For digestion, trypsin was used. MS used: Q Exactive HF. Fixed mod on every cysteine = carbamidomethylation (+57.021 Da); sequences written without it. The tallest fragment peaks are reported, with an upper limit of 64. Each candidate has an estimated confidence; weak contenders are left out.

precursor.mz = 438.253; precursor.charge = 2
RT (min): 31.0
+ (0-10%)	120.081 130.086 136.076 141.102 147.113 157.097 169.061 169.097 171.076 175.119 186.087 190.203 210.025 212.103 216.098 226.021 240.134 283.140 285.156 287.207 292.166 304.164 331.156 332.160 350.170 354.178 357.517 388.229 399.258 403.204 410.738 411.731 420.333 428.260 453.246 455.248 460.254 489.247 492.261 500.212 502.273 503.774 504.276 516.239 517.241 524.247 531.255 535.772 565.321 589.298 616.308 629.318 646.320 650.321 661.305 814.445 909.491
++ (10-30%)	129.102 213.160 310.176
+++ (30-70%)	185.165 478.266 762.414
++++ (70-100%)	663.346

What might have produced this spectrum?
IVGQPAYK
Probability correct: 0.99
Alternatives: none

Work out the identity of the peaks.
663.346 [y6+] | 185.165 [a2+] | 478.266 [y4+] | 762.414 [y7+] | 213.160 [b2+] | 310.176 [y2+] | 129.102 [y1-H2O+] | 332.160 [int PAY] | 354.178 [int GQPA] | 186.087 [int GQ] | 136.076 [imm Y] | 169.097 [int PA] | 147.113 [y1+] | 460.254 [y4-H2O+] | 141.102 [int PA-CO] | 130.086 [y1-NH3+] | 646.320 [y6-NH3+] | 292.166 [y2-H2O+] | 285.156 [int VGQ] | 589.298 [y5-NH3+] | 283.140 [int GQP] | 157.097 [int VG]